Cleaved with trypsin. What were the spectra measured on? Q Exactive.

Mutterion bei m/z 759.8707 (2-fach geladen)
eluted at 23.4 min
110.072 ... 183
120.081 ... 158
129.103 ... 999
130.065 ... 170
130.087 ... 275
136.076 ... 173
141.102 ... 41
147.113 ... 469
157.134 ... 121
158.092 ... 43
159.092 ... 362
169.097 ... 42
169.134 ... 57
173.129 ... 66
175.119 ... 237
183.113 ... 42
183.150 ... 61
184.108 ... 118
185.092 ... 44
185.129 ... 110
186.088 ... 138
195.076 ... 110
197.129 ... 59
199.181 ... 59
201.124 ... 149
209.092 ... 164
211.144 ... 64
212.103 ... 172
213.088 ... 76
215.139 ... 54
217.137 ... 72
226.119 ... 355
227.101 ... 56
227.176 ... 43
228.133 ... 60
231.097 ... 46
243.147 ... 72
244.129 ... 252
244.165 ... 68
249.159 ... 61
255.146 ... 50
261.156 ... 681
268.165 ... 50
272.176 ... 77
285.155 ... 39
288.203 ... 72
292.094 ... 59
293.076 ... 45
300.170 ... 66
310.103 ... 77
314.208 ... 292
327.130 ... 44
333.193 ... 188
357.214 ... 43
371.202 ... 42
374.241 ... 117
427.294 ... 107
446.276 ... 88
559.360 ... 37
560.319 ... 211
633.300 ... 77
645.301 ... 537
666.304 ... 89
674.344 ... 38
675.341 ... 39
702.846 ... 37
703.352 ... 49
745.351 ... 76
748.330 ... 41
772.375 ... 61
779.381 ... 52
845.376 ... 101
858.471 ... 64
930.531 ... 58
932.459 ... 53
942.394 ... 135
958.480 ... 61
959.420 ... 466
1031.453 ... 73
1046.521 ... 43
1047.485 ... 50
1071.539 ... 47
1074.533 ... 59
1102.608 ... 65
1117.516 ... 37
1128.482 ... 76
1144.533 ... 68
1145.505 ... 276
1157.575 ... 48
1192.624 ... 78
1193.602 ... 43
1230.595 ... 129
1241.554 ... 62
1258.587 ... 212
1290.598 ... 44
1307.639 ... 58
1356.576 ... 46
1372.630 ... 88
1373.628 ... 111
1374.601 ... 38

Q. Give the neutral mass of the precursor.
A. Subtract 1.00728 from the m/z and multiply the result by 2: 1517.727 Da.

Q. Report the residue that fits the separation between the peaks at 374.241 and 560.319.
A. The residue mass of tryptophan (W) is 186.079, which matches the gap of 186.078.

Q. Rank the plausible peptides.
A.
#1 NPDFDRVDWLNK - very high

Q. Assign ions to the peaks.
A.
* 147.113 = y1+
* 261.156 = y2+
* 374.241 = y3+
* 560.319 = y4+
* 675.341 = y5+
* 1192.624 = y9+
* 1307.639 = y10+
* 702.846 = y11++
* 212.103 = b2+
* 327.130 = b3+
* 959.420 = b8+
* 1145.505 = b9+
* 1258.587 = b10+
* 1372.630 = b11+
* 129.103 = y1-H2O+
* 130.087 = y1-NH3+
* 243.147 = y2-H2O+
* 244.129 = y2-NH3+
* 357.214 = y3-NH3+
* 195.076 = b2-NH3+
* 310.103 = b3-NH3+
* 942.394 = b8-NH3+
* 1128.482 = b9-NH3+
* 1241.554 = b10-NH3+
* 184.108 = a2+
* 1230.595 = a10+
* 371.202 = int. DRV
* 120.081 = immonium F
* 159.092 = immonium W
* 703.352 = y11++ M+1
* 1373.628 = b11+ M+1

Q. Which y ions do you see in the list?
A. y1, y2, y3, y4, y5, y9, y10 and y11.

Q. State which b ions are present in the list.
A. b2, b3, b8, b9, b10 and b11.

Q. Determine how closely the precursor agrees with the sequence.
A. We calculate m/z 759.8704, so the error is +0.4 ppm.